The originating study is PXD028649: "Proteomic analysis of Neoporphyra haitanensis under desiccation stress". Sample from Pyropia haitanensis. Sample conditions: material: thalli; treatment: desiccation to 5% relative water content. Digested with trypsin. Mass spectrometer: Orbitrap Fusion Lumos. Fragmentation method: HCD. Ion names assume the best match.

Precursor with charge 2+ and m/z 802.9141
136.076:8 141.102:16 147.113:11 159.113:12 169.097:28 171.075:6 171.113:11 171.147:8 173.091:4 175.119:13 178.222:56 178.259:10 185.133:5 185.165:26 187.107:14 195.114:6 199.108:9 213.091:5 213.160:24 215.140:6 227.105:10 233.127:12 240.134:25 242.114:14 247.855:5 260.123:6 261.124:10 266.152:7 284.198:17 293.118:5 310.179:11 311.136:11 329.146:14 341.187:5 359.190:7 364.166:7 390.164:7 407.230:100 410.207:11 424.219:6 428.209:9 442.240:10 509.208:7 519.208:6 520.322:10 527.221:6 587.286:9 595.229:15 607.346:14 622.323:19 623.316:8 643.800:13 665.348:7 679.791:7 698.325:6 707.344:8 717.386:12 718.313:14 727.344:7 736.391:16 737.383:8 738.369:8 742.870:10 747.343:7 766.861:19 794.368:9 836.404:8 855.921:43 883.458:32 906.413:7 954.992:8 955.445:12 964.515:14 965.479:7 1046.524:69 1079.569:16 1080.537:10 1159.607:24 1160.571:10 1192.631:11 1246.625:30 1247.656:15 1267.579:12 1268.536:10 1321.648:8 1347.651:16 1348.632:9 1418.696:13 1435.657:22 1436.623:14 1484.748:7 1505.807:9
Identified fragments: 147.113 [y1], 310.179 [y2], 407.230 [y3], 520.322 [y4], 607.346 [y5], 736.391 [y6], 883.458 [y7], 442.240 [y7++], 1046.524 [y8], 1159.607 [y9], 1246.625 [y10], 1418.696 [y12], 187.107 [b2], 359.190 [b4], 665.348 [y11-H2O++], 169.097 [b2-H2O], 240.134 [b3-H2O], 341.187 [b4-H2O], 428.209 [b5-H2O], 159.113 [a2], 242.114 [internal SAT-H2O], 260.123 [internal SAT], 136.076 [imm Y]
Peptide call: VSATSIYFESLPYK, probability 99%
Modifications: none
Elemental formula: C76H113N15O23
Mass error: +0.2 ppm
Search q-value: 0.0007
Measured neutral mass: 1603.814 Da